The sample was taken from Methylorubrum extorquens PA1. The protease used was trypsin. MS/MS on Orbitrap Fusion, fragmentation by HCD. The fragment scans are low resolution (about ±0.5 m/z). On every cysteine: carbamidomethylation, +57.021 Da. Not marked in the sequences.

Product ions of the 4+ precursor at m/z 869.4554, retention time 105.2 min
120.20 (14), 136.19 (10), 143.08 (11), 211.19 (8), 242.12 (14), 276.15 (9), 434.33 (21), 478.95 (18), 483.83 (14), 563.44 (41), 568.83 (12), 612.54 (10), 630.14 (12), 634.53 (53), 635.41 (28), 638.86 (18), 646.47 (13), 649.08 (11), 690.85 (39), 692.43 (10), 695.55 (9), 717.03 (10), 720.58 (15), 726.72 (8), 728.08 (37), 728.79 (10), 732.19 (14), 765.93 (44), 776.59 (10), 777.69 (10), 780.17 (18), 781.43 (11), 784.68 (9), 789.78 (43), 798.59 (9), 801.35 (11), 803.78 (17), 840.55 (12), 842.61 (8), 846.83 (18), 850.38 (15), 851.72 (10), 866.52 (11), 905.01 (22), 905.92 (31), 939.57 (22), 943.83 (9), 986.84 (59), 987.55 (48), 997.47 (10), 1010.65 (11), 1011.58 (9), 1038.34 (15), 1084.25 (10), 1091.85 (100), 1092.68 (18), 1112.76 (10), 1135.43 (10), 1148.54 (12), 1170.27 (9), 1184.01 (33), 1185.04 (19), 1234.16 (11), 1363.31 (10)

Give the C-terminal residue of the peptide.
R, that is, arginine.

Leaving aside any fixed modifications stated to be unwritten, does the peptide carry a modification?
None.

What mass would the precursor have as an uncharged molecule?
Take the m/z, subtract 1.00728, multiply what remains by 4, and you get 3473.792 Da.

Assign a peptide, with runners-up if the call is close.
LKGVDVPAERAPSMIDEYPILAVAASFAEGTTR (99%)

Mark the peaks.
120.20	Imm-F
136.19	Imm-Y
242.12	b2
276.15	y2
434.33	y4
563.44	y5
568.83	b11^2
612.54	b6
634.53	y6
635.41	y6+i
690.85	b19^3
692.43	b7-NH3
726.72	b14^2
728.08	b20^3
765.93	b21^3
781.43	y7
789.78	b22^3
840.55	b16^2
905.01	b17^2
939.57	y9
986.84	b18^2
1010.65	y10
1091.85	b20^2
1112.76	y21-H2O^2
1148.54	b21^2
1170.27	y22^2
1184.01	b22^2